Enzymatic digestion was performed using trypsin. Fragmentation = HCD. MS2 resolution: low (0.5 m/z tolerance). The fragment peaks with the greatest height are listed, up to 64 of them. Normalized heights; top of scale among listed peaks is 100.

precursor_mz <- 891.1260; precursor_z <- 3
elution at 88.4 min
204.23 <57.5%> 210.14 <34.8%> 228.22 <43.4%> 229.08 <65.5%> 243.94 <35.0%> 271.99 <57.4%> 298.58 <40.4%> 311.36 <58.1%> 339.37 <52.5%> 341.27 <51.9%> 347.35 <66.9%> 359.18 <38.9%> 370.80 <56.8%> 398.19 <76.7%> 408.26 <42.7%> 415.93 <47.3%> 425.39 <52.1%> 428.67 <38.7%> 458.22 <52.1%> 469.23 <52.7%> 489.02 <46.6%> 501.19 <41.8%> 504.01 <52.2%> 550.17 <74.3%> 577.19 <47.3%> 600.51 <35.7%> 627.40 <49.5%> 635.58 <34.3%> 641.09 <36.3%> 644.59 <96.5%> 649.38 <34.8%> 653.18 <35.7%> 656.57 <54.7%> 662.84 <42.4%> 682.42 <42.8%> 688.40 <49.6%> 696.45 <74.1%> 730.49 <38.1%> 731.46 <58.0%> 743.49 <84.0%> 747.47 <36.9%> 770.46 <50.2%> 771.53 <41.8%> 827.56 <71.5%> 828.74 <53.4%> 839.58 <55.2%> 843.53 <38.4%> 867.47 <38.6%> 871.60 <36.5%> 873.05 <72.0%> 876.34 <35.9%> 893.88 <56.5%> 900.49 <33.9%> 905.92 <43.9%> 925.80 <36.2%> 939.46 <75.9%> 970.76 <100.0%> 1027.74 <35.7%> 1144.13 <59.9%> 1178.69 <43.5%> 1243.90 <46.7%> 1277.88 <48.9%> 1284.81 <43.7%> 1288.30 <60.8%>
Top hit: QQVISDNAAGANDTGSTAVQVALLTAR (0.90)
Mods: none; Elemental formula: C110H187N35O42; Theoretical neutral mass: 2670.3573 Da; Share of listed intensity explained: 17%; Cleavages seen: 7 of 26; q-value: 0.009; Protein: Small ribosomal subunit protein uS15 (rpsO, Q9RXH2); Measured neutral mass: 2670.356 Da
What each peak is: y2-H2O at 228.22, y3 at 347.35, y6 at 644.59, y7 at 743.49, y8 at 871.60, y18++ at 873.05, y9 at 970.76, b13 at 1284.81